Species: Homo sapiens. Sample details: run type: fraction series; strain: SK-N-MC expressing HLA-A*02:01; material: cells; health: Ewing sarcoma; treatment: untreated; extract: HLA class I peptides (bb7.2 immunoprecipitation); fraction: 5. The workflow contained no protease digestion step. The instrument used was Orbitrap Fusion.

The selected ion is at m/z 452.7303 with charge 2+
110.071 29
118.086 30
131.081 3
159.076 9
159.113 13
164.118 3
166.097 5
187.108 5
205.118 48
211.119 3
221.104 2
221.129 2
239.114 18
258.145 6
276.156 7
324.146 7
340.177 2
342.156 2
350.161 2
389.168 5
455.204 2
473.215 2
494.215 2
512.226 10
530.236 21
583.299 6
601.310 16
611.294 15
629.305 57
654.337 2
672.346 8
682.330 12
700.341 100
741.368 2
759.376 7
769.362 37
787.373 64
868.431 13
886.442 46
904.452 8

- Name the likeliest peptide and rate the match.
  HTFSGVASV
ID confidence: confident

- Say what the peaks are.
  700.341 -> b7 | 787.373 -> b8 | 629.305 -> b6 | 205.118 -> y2 | 769.362 -> b8-H2O | 118.086 -> y1 | 110.071 -> imm H | 530.236 -> b5 | 239.114 -> b2 | 601.310 -> a6 | 611.294 -> b6-H2O | 682.330 -> b7-H2O | 512.226 -> b5-H2O | 159.076 -> internal AS | 904.452 -> precursor | 672.346 -> a7 | 759.376 -> a8 | 276.156 -> y3 | 258.145 -> y3-H2O | 187.108 -> y2-H2O | 131.081 -> internal AS-CO | 211.119 -> a2 | 221.104 -> b2-H2O | 455.204 -> b4-H2O | 473.215 -> b4